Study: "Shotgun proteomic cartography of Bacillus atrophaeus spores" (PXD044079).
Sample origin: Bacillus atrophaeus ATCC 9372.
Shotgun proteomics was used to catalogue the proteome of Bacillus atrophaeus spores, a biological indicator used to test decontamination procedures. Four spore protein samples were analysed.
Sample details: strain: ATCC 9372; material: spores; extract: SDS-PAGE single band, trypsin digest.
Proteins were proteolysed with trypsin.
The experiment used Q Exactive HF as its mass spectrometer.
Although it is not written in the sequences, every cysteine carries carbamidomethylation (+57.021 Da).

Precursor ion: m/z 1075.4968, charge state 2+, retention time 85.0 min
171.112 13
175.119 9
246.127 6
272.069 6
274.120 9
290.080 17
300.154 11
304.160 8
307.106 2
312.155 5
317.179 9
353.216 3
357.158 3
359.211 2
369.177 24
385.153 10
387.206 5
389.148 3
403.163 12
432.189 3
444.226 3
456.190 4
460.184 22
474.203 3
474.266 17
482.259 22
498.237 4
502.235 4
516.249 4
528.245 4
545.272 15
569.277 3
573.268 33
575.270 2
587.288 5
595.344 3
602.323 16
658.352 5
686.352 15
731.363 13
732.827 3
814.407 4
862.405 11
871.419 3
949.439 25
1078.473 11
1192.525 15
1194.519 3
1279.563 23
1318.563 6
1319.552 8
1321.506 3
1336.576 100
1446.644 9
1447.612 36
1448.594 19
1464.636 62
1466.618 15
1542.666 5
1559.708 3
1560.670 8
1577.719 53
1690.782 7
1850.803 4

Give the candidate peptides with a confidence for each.
AVECIIQGSNESMEQGLER 0.99

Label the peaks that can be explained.
171.112 is b2, 175.119 is y1, 246.127 is internal CI-CO, 272.069 is internal EC-H2O, 274.120 is internal CI, 290.080 is internal EC, 300.154 is b3, 304.160 is y2, 385.153 is internal ECI-H2O, 387.206 is internal CII, 389.148 is internal VEC, 403.163 is internal ECI, 432.189 is a4, 460.184 is b4, 474.266 is y4, 502.235 is internal VECI, 516.249 is internal ECII, 545.272 is a5, 573.268 is b5, 602.323 is y5, 658.352 is a6, 686.352 is b6, 731.363 is y6, 732.827 is y13++, 814.407 is b7, 862.405 is y7, 949.439 is y8, 1078.473 is y9, 1192.525 is y10, 1279.563 is y11, 1318.563 is y12-H2O, 1319.552 is y12-NH3, 1336.576 is y12, 1447.612 is y13-NH3, 1464.636 is y13, 1559.708 is y14-H2O, 1577.719 is y14, 1690.782 is y15

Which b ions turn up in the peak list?
b2, b3, b4, b5, b6 and b7.

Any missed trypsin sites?
None present.

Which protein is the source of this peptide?
Enoyl-CoA hydratase (BATR1942_02825, A0ABN3ZBH4), residues 211 to 229.